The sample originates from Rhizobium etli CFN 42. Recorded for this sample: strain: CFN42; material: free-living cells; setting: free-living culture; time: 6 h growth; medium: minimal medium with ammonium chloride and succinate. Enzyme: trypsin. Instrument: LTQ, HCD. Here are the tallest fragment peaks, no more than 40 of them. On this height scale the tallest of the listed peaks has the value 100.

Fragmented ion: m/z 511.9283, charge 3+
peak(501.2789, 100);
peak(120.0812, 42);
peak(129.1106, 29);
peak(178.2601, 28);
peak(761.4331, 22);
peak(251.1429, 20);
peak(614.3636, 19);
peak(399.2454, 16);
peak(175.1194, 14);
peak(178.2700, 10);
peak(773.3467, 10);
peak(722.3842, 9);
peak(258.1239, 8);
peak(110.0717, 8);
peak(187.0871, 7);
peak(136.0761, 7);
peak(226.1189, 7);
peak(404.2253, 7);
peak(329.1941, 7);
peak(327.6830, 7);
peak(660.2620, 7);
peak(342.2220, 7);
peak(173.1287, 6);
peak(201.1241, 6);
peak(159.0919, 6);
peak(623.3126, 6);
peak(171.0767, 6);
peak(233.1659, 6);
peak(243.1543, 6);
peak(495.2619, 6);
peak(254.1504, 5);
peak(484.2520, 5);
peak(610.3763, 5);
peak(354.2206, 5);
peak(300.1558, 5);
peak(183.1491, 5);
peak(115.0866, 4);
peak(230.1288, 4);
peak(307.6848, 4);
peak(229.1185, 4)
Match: AWESDALFLPQTR [99%]
Elemental formula: C70H104N18O21 | Theoretical neutral mass: 1532.7623 Da | Precursor mass error: +0.5 ppm | Intensity explained: 58% | Backbone bonds with an ion: 7 of 12 | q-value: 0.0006 | Neutral mass: 1532.763 Da | Order taken from the database: A1-W2, E3-A6, Q11-T12
Marked peaks: 120.0812 -> imm. F | 159.0919 -> imm. W | 175.1194 -> y1 | 226.1189 -> internal-PQ | 230.1288 -> a2 | 251.1429 -> y4^2 | 258.1239 -> b2 | 300.1558 -> internal-DAL | 307.6848 -> y5^2 | 404.2253 -> y3 | 484.2520 -> y4-17 | 501.2789 -> y4 | 614.3636 -> y5 | 660.2620 -> b6 | 761.4331 -> y6 | 773.3467 -> b7